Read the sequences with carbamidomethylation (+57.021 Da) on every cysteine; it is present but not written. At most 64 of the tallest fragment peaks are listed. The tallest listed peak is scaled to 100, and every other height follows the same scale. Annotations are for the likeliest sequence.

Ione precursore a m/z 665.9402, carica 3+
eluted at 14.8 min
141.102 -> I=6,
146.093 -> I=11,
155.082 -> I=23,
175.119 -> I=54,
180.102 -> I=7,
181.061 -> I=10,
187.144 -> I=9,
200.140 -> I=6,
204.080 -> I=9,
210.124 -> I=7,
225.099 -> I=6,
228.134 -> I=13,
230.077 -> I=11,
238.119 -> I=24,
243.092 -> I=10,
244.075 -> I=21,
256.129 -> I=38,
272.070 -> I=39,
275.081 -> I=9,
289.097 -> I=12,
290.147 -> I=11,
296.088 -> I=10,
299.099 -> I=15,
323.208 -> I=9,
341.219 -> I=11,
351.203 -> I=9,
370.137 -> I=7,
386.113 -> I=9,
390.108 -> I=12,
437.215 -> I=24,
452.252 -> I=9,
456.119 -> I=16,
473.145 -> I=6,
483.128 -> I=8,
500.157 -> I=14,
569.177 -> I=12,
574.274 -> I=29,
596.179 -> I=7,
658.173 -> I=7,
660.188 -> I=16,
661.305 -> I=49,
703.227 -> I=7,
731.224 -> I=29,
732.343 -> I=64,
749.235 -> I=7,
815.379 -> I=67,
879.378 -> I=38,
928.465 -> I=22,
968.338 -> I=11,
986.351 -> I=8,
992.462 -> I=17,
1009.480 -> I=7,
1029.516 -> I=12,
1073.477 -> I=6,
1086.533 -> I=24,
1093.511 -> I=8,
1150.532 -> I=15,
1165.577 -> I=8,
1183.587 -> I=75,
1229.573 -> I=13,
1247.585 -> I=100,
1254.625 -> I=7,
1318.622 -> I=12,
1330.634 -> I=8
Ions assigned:
  155.08 internal PG
  175.12 y1
  225.10 internal SH
  230.08 internal DN
  238.12 internal PGT-18
  256.13 internal PGT
  272.07 b2-17
  275.08 internal NC
  289.10 b2
  290.15 y2
  386.11 b3-18
  390.11 internal CDN
  437.22 y3
  500.16 b4-18
  574.27 y4
  660.19 b5-18
  661.31 y5
  731.22 b6-18
  732.34 y6
  749.24 b6
  815.38 y7-64
  879.38 y7
  928.47 y8-64
  986.35 b9-18
  992.46 y8
  1029.52 y9-64
  1086.53 y10-64
  1093.51 y9
  1150.53 y10
  1183.59 y11-64
  1229.57 y11-18
  1247.59 y11
  1254.63 y12-64
  1318.62 y12
Sequence: QCDNCAPGTLM[Oxidation]ASHFDR
Conf.: 99%
Calculated mass: 1994.8033 Da
Mass error: -2.3 ppm
Bonds covered: 13 of 16

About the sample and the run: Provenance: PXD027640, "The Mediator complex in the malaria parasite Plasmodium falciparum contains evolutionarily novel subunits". The sample was sourced from Plasmodium falciparum 3D7. The study asks whether Plasmodium falciparum has a Mediator complex. It identifies interaction partners of the conserved Mediator subunit PfMed31 by co-immunoprecipitation of HA-tagged PfMed31 from parasites, followed by mass spectrometry. Only one pull-down run is deposited. Proteolysis was carried out with trypsin. The measurements were made on Q Exactive.